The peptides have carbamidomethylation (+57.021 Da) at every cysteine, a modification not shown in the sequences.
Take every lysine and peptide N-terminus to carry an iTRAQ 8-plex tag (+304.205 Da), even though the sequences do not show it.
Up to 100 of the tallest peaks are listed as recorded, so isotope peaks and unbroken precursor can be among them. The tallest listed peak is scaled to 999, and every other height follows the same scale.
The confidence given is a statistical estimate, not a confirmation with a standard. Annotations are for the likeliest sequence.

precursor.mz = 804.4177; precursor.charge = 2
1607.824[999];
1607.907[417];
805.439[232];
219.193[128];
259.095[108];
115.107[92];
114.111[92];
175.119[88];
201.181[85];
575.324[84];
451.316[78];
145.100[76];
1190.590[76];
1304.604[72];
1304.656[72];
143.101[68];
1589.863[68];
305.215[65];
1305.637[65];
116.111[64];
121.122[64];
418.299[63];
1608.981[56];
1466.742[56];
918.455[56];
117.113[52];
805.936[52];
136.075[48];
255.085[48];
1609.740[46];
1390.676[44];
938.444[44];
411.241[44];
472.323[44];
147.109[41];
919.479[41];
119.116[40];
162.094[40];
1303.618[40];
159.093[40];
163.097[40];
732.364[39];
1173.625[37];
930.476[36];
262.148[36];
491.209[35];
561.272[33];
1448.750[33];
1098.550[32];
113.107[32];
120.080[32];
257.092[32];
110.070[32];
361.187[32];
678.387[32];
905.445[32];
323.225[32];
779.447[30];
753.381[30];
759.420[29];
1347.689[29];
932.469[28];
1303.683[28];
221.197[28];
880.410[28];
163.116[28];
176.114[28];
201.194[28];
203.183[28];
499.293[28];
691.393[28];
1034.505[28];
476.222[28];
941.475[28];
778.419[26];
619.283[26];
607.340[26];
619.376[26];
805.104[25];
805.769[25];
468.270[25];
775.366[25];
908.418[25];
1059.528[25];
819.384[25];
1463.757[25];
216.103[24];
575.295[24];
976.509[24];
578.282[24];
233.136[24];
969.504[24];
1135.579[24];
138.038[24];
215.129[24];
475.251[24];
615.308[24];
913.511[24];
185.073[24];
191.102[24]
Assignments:
175.119	y1 +R
411.241	y3 +VH
930.476	y8
1059.528	y9 +E
418.299	b1 +I
678.387	b3 +ME
110.070	imm H
113.107	reporter
114.111	reporter
115.107	reporter
116.111	reporter
117.113	reporter
119.116	reporter
121.122	reporter
Candidate sequences:
1. IMEGSLFDVHR (strong)
PTMs: only the fixed ones
Formula: C64[13C]7H114N19[15N]O20S
Calculated mass: 1606.8444 Da
Measured neutral mass: 1606.821 Da
Order not shown by the fragments: G4-D8, V9-H10

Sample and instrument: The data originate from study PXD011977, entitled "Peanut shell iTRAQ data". Derived from Arachis hypogaea. Recorded for this sample: run type: fraction series; material: shell; extract: high-pH reversed-phase peptide fraction; itraq channels: mixed treatment conditions. The peptides result from digestion with trypsin. Source instrument: TripleTOF 5600.